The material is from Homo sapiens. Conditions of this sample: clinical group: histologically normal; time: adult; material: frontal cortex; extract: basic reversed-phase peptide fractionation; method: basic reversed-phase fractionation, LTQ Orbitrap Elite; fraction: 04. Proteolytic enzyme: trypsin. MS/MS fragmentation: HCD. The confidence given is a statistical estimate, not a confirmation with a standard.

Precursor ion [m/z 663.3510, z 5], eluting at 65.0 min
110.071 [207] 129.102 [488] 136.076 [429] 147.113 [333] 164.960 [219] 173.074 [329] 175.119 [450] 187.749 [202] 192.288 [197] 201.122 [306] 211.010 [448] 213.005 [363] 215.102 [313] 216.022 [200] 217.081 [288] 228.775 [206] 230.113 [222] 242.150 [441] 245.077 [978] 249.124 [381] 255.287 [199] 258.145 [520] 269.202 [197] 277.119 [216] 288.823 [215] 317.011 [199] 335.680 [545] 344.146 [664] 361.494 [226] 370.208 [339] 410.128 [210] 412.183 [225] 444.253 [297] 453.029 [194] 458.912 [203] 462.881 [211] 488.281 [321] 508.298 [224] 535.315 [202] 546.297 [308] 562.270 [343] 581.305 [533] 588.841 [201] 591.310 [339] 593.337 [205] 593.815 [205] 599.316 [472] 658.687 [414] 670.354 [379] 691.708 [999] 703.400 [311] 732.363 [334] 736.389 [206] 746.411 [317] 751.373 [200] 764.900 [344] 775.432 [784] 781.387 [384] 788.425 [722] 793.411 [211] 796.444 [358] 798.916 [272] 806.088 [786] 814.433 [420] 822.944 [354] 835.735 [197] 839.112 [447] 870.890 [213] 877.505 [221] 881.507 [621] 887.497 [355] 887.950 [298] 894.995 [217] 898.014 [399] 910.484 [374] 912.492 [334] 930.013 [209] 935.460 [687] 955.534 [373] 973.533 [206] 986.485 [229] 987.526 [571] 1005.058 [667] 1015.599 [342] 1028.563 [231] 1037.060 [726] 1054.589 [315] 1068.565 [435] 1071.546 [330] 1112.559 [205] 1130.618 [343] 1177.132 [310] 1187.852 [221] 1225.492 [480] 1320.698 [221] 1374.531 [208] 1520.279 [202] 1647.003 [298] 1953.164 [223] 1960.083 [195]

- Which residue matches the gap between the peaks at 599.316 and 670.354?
  Gap: 71.038 | Match: alanine (A) | Residue mass: 71.037

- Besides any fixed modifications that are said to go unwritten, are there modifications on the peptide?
  Yes (oxidation on M15).

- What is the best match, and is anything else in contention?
  LQQTQAQVDEVVDIM[+15.9949]RVNVDKVLERDQK
Reliability: 0.99

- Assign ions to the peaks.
  * 691.708 = y17^3
* 806.088 = y20^3
* 1037.060 = y17^2
* 788.425 = y6
* 1005.058 = y17-CH4SO^2
* 344.146 = internal VDE
* 987.526 = y16^2
* 581.305 = b5-H2O
* 258.145 = y2-NH3
* 129.102 = y1-H2O
* 599.316 = b5
* 839.112 = y21^3
* 242.150 = b2
* 658.687 = y16^3
* 898.014 = y15-CH4SO^2
* 781.387 = b7-NH3
* 670.354 = b6
* 887.497 = y7
* 1130.618 = y9
* 1015.599 = y8
* 370.208 = b3
* 147.113 = y1
* 546.297 = y4
* 444.253 = y7^2
* 508.298 = y8^2
* 930.013 = y15^2

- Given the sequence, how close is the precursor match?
  Compared with the calculated m/z (663.3501), the error amounts to +1.3 ppm.

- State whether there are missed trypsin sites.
  3, on the C-terminal side of R16, K21 and R25.

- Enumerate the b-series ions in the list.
  b2, b3, b5 and b6.

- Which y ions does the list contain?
  y1, y4, y6, y7, y8, y9, y15, y16, y17, y20 and y21.